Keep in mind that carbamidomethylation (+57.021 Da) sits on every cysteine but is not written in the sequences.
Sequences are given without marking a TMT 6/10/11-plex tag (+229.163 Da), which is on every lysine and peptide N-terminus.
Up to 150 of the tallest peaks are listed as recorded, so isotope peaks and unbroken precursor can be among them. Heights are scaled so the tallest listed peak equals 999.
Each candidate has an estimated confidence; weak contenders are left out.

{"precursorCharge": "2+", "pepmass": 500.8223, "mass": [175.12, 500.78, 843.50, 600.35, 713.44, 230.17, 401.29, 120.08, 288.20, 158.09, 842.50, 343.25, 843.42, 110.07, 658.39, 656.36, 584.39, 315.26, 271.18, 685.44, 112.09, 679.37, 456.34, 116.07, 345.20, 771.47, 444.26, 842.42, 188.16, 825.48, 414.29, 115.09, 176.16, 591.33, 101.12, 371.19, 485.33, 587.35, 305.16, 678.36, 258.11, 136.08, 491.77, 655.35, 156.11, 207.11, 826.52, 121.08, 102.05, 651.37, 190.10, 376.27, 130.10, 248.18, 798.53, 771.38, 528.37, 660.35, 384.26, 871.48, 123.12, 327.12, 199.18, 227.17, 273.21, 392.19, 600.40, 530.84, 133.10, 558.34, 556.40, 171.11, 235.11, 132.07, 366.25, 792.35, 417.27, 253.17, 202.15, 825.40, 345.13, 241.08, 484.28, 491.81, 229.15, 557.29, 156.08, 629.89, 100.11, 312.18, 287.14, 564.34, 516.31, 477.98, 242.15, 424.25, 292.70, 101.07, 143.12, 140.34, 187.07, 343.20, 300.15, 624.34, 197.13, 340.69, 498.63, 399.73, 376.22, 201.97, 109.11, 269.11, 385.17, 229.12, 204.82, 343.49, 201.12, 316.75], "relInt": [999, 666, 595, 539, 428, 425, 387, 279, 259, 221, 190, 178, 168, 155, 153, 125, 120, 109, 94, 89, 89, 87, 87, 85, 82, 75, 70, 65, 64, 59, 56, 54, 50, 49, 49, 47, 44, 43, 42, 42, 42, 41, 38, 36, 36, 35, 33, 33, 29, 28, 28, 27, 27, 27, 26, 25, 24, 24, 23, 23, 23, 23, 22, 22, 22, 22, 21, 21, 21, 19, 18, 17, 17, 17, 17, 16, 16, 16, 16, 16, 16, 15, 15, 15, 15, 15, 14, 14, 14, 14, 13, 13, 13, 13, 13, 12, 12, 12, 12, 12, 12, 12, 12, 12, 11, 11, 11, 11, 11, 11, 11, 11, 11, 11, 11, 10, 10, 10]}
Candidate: LAADLIR
Posterior probability: 99%
Modified residues: only the fixed ones
Molecular formula: C42[13C]4H82N11[15N]O12
Calculated mass: 999.6280 Da
Precursor mass error: +2.1 ppm
Explained intensity: 50%
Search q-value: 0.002
Source protein: Ars2/serrate-like protein (NEMVEDRAFT_v1g239938, A7RQB5)
Protein's organism: Nematostella vectensis
Observed mass: 999.630 Da
Order not shown by the fragments: none
Annotation: R-NH3 immonium (112.09); y1-NH3+ (158.09); y1+ (175.12); int. AD (187.07); int. LI-CO (199.18); int. DL-CO (201.12); int. LI (227.17); int. DL (229.12); tag ion (230.17); int. AAD (258.11); y2-NH3+ (271.18); y2+ (288.20); int. ADL (300.15); a1+ (315.26); b1+ (343.25); int. AADL (371.19); y3-NH3+ (384.26); y3+ (401.29); b2+ (414.29); b3+ (485.33); p-H2O++ (491.81); y4+ (516.31); y5+ (587.35); b4+ (600.35); y6+ (658.39); a5+ (685.44); b5+ (713.44); a6+ (798.53); b6+ (826.52)

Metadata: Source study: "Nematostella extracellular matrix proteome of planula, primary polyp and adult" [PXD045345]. The origin of the sample is Nematostella vectensis. Conditions of this sample: material: decellularized mesoglea (extracellular matrix). Digest: trypsin. The mass spectrometer was Q Exactive.